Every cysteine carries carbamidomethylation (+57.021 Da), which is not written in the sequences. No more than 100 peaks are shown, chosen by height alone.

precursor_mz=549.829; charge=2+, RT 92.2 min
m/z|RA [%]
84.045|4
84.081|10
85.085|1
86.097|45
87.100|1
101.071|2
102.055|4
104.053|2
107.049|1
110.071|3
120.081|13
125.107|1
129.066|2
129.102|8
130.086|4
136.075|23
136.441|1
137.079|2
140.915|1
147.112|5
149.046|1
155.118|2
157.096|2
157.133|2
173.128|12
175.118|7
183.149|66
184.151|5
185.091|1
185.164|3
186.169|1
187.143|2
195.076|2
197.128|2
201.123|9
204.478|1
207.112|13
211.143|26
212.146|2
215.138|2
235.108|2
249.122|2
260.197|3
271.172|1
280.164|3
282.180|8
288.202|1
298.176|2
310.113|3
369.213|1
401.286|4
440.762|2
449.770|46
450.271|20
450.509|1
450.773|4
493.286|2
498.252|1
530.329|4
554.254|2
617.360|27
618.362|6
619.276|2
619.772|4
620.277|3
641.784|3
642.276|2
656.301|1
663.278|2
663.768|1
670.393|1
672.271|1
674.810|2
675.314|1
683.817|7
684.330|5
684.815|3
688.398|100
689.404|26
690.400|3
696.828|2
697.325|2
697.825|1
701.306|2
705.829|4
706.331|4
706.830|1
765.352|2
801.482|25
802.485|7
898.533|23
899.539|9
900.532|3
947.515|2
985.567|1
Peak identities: 688.398: y6 | 183.149: internal PI-CO | 449.770: y8^2 | 86.097: imm L/I | 617.360: y5 | 689.404: y6 iso1 | 211.143: internal PI | 801.482: y7 | 898.533: y8 | 450.271: y8^2 iso1 | 173.128: a2 | 899.539: y8 iso1 | 201.123: b2 | 282.180: internal PIA | 802.485: y7 iso1 | 175.118: y1 | 618.362: y5 iso1 | 184.151: internal PI-CO iso1 | 84.045: imm E-H2O | 401.286: y3 | 450.773: y8^2 iso2 | 530.329: y4 | 102.055: imm E | 280.164: b3-H2O | 298.176: b3 | 212.146: internal PI iso1 | 440.762: y8-H2O^2 | 493.286: y9^2 | 157.096: internal SP-CO | 670.393: y6-H2O | 369.213: internal SPIA | 288.202: y2 | 498.252: internal PIASE | 87.100: imm L/I iso1 | 985.567: y9 | 185.091: internal SP
Best hit: LSPIASELLR (near certain, 99%)
Modifications: none; Molecular formula: C49H87N13O15; Monoisotopic mass: 1097.6445 Da; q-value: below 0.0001; Protein match: DNA topoisomerase 4 subunit A (parC, A0ABN3ZB44); Neutral mass: 1097.643 Da; Residues the ladder does not order: none

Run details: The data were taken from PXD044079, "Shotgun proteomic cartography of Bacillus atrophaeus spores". Sample organism: Bacillus atrophaeus ATCC 9372. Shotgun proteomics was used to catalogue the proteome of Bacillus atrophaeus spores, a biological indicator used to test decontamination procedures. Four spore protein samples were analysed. Sample details: strain: ATCC 9372; material: spores; extract: SDS-PAGE single band, trypsin digest. enzyme=trypsin. Instrument for these spectra: Q Exactive HF.